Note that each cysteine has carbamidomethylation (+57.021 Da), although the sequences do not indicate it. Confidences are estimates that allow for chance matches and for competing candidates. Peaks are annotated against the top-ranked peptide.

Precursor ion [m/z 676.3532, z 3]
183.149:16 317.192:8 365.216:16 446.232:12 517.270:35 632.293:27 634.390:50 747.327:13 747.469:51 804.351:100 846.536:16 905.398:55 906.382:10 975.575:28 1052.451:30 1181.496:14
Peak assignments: y3 +AAR 317.19 | y4 +E 446.23 | y5 +A 517.27 | y6 +D 632.29 | y7 +D 747.33 | y8 +G 804.35 | y9 +T 905.40 | y10 +F 1052.45 | y11 +E 1181.50 | b7 634.39 | b8 +L 747.47 | b9 +V 846.54 | b10 +E 975.58 | a2 183.15 | internal PPAV 365.22
First choice: LPPAVGVLVEFTGDDAEAAR [secure]
Mods: none
Bonds covered: 11 of 19
Species: Amycolatopsis mediterranei
Precursor neutral mass: 2026.038 Da
Termini: one end was not made by the enzyme

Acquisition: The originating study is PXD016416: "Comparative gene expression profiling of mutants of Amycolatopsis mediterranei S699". Sample origin: Amycolatopsis mediterranei S699. Recorded for this sample: material: cells. The peptides result from digestion with trypsin. Mass spectrometer: Q Exactive.